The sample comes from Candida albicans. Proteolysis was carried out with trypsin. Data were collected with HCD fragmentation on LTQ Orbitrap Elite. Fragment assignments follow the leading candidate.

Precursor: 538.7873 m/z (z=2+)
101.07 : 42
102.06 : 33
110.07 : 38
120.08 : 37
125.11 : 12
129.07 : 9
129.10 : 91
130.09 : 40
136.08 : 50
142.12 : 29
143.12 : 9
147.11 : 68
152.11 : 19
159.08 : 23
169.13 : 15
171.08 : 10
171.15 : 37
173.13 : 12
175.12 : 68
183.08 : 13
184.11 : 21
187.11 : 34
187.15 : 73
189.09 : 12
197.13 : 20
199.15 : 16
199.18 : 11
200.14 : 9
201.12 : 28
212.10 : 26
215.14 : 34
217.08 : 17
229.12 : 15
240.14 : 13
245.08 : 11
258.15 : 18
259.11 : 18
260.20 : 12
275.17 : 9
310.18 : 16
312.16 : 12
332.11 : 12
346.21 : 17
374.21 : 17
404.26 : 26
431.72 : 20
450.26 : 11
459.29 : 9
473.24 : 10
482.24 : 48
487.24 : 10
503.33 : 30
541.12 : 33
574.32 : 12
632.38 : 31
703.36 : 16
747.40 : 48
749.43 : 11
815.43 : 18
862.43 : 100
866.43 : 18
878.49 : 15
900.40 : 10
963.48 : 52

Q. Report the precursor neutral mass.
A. The neutral mass is 1075.560 Da, from (m/z − 1.00728) × 2.

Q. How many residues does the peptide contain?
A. It has 9 residues.

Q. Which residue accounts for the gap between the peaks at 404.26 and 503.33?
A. Subtraction gives 99.07, which matches the residue mass of valine (V) (99.07).

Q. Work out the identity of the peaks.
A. 175.12 y1; 404.26 y3; 503.33 y4; 632.38 y5; 747.40 y6; 374.21 y6(2+); 862.43 y7; 431.72 y7(2+); 963.48 y8; 482.24 y8(2+); 215.14 b2; 473.24 y8-H2O(2+); 197.13 b2-H2O; 312.16 b3-H2O; 187.15 a2; 332.11 internal TDD; 102.06 E immonium

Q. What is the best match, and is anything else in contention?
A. LTDDEVTKR (confident, 99%)

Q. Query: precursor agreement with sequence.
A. Theory gives m/z 538.7828; the error is then +8.4 ppm.

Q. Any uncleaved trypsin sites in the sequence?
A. 1; cleavage was missed after K8.

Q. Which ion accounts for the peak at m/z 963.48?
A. mz=963.48; ion=y8; description=the last 8 residues (TDDEVTKR), charge 1+